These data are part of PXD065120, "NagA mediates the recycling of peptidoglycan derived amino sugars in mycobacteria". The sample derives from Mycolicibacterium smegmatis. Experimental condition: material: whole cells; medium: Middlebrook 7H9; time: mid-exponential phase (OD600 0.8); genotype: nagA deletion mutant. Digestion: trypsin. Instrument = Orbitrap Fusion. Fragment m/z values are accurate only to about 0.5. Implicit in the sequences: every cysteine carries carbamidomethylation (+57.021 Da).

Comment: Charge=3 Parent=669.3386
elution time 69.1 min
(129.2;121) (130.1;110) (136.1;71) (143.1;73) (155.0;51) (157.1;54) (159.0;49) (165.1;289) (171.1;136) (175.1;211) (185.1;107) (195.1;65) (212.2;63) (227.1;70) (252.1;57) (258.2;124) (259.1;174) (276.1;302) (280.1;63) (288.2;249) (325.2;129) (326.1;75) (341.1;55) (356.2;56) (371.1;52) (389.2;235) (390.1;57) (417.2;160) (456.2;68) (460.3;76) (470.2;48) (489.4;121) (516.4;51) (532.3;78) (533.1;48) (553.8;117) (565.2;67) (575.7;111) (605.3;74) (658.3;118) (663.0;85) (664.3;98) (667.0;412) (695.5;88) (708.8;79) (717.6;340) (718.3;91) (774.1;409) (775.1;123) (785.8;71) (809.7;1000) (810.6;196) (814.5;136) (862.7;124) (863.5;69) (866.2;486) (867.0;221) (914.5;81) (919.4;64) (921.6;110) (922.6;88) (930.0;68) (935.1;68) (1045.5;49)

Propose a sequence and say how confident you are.
- M[Oxidation]QLALTPEEAAFRDELR	confident

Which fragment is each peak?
[(175.1, "y1"), (288.2, "y2"), (417.2, "y3"), (532.3, "y4"), (489.4, "y8^2+"), (553.8, "y9^2+"), (667.0, "y11^2+"), (717.6, "y12^2+"), (774.1, "y13^2+"), (809.7, "y14^2+"), (866.2, "y15^2+"), (930.0, "y16^2+"), (276.1, "b2"), (389.2, "b3"), (460.3, "b4"), (157.1, "y1-H2O"), (259.1, "b2-NH3"), (371.1, "b3-H2O"), (658.3, "y11-NH3^2+ or y11-H2O^2+"), (390.1, "b3 13C")]

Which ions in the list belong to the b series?
b2, b3 and b4.

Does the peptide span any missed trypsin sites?
1 found, after R13.